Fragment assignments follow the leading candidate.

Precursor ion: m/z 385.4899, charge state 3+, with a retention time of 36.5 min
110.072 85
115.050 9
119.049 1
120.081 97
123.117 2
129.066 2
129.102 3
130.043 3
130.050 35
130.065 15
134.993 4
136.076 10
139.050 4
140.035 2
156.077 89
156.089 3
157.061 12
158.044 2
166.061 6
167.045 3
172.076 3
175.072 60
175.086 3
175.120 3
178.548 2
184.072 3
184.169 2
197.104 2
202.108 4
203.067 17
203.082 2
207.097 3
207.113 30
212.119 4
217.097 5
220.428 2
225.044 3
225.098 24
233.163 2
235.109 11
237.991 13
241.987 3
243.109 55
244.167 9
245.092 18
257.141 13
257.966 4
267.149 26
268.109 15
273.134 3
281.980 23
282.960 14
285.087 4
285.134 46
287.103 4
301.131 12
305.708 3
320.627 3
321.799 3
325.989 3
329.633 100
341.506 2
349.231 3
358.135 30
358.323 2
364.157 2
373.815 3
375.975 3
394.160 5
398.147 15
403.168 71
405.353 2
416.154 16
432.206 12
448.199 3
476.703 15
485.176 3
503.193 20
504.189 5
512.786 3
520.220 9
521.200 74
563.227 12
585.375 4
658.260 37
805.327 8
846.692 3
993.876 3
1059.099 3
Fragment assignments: 110.072 H immonium, 120.081 F immonium, 136.076 Y immonium, 156.077 y1, 175.072 a2, 203.067 b2, 207.113 int SF-CO, 217.097 int SF-H2O, 225.098 y2-H2O, 235.109 int SF, 243.109 y2, 257.141 int FH-CO, 273.134 int HY-CO, 285.134 int FH, 301.131 int HY, 320.627 y5-H2O++, 329.633 y5++, 358.135 y3, 394.160 y6-H2O++, 403.168 y6++, 416.154 int HYD, 432.206 int FFH, 448.199 int FHY, 476.703 y7++, 503.193 y4-H2O, 520.220 y8++, 521.200 y4, 563.227 int FHYD, 658.260 y5, 805.327 y6
Shortlist:
1) N[+0.9840]SFFHYDSH 0.99
Formula: C53H63N13O17 | Cleavages seen: 8 of 8 | Source protein: Sentrin-specific protease 8 (SENP8, Q96LD8) | Neutral mass: 1153.448 Da

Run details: Species: Homo sapiens. Precursor fragmentation: HCD.